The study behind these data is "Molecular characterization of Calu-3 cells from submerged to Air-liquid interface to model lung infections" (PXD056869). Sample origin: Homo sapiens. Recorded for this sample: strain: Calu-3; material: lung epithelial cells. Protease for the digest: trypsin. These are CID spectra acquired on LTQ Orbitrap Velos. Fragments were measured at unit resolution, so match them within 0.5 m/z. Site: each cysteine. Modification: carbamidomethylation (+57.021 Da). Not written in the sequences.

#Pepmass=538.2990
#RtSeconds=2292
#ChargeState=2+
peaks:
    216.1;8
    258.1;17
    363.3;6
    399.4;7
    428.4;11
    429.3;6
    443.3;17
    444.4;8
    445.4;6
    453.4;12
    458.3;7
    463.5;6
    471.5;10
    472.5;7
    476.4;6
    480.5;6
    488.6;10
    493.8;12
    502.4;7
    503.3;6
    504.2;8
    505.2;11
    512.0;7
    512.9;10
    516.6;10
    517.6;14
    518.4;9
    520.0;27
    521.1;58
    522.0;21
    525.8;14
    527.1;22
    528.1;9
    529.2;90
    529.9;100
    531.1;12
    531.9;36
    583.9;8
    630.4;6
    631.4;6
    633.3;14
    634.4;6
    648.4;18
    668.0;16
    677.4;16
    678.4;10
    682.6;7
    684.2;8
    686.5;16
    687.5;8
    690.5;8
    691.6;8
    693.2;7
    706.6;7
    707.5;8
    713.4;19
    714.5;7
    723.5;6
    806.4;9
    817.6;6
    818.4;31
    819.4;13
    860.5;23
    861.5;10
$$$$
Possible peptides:
* GIVEFSGKPAA: very strong
Precursor mass error: +11.6 ppm; Matched intensity: 26%; Bond coverage: 6 of 10; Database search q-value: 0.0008; Protein: Non-POU domain-containing octamer-binding protein (NONO, Q15233); Residues: 191-201; Organism: Homo sapiens; Measured neutral mass: 1074.583 Da; Residues the ladder does not order: G1-I2, F5-S6, P9-A11
Peak annotations: 529.2 is precursor-H2O++; 818.4 is b(8); 258.1 is y(3); 443.3 is y(5); 677.4 is y(7); 633.3 is b(6); 819.4 is b(8) M+1; 453.4 is y(9)++; 806.4 is y(8); 690.5 is b(7); 399.4 is b(4); 634.4 is b(6) M+1